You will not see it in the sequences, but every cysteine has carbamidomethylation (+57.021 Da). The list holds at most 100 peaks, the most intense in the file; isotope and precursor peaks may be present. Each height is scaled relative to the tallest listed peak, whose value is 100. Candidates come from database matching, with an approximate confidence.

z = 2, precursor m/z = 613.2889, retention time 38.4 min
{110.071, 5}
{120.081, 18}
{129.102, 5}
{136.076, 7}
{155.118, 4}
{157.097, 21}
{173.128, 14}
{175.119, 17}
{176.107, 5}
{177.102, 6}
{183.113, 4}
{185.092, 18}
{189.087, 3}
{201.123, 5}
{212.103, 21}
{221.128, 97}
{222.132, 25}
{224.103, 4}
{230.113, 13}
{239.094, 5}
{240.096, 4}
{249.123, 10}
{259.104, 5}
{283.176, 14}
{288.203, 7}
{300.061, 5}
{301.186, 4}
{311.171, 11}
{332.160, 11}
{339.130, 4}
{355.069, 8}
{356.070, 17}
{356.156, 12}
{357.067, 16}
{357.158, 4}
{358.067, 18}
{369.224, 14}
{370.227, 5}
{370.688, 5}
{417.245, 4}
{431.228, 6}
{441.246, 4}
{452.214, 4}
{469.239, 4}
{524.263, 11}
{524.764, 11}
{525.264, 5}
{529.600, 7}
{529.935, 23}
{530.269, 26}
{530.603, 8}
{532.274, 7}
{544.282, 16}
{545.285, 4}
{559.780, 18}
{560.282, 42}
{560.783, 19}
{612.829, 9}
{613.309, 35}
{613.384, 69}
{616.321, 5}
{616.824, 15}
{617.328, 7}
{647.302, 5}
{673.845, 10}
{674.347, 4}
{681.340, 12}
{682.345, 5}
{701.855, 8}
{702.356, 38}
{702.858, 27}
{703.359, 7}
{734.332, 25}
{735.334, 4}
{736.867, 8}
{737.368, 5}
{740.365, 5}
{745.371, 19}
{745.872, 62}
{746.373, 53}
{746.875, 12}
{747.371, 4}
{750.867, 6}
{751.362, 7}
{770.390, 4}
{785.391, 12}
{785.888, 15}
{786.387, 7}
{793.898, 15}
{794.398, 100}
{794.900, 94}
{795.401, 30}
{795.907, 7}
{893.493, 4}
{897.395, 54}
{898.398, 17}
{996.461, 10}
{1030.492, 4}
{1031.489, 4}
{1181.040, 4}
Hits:
  GATVYSDDEIR (prob. 99%)
Monoisotopic mass: 1224.5622 Da; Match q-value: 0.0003; Protein: Inositol-3-phosphate synthase (A0A0F7ST93); Protein positions: 52-62; Organism: Phaffia rhodozyma; Neutral mass: 1224.563 Da
Identified fragments:
175.119 → y1
288.203 → y2
417.245 → y3
532.274 → y4
647.302 → y5
734.332 → y6
897.395 → y7
996.461 → y8
230.113 → b3
212.103 → b3-H2O
311.171 → b4-H2O
136.076 → immonium Y
735.334 → y6 isotope
898.398 → y7 isotope

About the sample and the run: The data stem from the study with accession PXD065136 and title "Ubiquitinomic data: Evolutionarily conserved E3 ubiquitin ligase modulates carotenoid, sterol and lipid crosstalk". organism=Phaffia rhodozyma. Conditions of this sample: strain: CBS 6938; material: cells; time: 12 h culture; extract: K-ε-GG ubiquitin remnant peptide enrichment. The sample was digested using trypsin. Note that the data were acquired on Q Exactive HF-X with HCD fragmentation.